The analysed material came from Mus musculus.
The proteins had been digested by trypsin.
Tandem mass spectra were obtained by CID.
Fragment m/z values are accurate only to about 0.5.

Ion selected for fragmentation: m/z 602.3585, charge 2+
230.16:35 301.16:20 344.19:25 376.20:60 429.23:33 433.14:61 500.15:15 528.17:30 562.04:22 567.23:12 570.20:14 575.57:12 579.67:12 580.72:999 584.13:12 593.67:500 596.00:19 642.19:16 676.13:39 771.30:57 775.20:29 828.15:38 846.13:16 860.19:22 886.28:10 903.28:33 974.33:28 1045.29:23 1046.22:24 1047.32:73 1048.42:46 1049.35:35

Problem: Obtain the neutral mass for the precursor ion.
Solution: 1202.702 Da, calculated as (m/z − 1.00728) × 2.

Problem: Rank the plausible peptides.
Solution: {"(+229.16)-AQVNEGK(+229.16)": "confident, 99%"}

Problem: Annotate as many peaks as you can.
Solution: 376.20 y1; 433.14 y2; 562.04 y3; 676.13 y4; 775.20 y5; 903.28 y6; 301.16 b1; 429.23 b2; 528.17 b3; 642.19 b4; 771.30 b5; 828.15 b6; 500.15 a3; 593.67 precursor-H2O(2+)

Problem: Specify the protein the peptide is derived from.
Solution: Peptidyl-prolyl cis-trans isomerase FKBP10 (Fkbp10, Q61576), residues 527 to 533.

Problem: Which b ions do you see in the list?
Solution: b1, b2, b3, b4, b5 and b6.

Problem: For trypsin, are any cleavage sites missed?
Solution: Missed sites: 0.